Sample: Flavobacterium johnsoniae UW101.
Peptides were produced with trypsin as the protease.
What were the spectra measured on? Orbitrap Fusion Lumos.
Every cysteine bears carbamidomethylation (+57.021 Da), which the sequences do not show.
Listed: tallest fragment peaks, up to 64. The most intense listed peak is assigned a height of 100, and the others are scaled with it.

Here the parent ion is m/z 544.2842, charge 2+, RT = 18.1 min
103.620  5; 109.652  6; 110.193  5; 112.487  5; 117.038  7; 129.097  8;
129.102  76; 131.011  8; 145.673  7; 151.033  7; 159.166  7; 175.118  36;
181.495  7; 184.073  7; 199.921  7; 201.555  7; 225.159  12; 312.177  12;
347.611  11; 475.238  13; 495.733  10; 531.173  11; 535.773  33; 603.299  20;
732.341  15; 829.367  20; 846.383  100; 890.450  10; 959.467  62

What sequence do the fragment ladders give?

The precursor at m/z 544.2842, charge 2+, has a neutral mass of 1086.554 Da.

y series, reading in from the C-terminus, initial value water plus a proton (19.018):
y1 175.118: +156.100 = R
y2 312.177: +137.059 = H
y3 475.238: +163.061 = Y
y4 603.299: +128.061 = Q
y5 732.341: +129.042 = E
y6 846.383: +114.042 = N
y7 959.467: +113.084 = L/I
Delta mass, final y ion to intact peptide (MH+): 128.09 = K

The peptide comes out as KLNEQYHR, calculated mass 1086.557 Da. Caveat: nothing in these steps tells L from I.

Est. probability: 99%
Fragment matches: 846.38 -> y6; 959.47 -> y7; 175.12 -> y1; 535.77 -> parent-NH3^2; 603.30 -> y4; 732.34 -> y5; 475.24 -> y3; 312.18 -> y2; 225.16 -> b2-NH3